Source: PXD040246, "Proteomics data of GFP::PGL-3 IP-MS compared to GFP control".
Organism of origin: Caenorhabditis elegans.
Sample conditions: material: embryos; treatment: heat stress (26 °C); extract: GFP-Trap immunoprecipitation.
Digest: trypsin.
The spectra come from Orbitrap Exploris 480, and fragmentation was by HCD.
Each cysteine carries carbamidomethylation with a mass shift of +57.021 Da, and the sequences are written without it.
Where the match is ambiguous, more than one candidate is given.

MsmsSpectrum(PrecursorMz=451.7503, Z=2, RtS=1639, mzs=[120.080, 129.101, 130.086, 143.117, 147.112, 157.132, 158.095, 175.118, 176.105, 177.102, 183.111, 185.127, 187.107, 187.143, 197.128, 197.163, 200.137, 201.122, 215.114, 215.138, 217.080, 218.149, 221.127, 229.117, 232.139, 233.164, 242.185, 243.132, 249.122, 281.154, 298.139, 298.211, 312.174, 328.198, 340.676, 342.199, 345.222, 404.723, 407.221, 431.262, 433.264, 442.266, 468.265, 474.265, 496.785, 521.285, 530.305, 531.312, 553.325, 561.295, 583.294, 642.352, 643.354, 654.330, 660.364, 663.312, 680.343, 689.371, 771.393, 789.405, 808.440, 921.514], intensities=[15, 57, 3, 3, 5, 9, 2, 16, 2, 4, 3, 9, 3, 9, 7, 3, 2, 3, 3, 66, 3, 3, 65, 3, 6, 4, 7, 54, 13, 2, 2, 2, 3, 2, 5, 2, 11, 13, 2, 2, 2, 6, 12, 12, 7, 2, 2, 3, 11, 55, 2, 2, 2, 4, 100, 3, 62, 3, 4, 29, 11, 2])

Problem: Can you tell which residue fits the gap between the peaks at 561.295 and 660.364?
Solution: The spacing comes out at 99.069. That corresponds to valine (V), residue mass 99.068.

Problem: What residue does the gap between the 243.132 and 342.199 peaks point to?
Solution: The interval measures 99.067 and matches valine (V), residue mass 99.068.

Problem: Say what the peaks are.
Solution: y1 (175.118) | internal VS (187.107) | internal EV-CO (201.122) | y2-NH3 (215.114) | a2 (215.138) | internal SE (217.080) | internal EV (229.117) | y2 (232.139) | b2 (243.132) | y5++ (281.154) | y3-NH3 (328.198) | b3 (342.199) | y3 (345.222) | y4 (474.265) | y5 (561.295) | y6-H2O (642.352) | y6 (660.364) | y7-H2O (771.393) | y7 (789.405)

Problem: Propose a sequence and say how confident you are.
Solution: LEVSELGR (99%)

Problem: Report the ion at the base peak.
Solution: m/z 660.364 represents y6, namely the last 6 residues (VSELGR), charge 1+.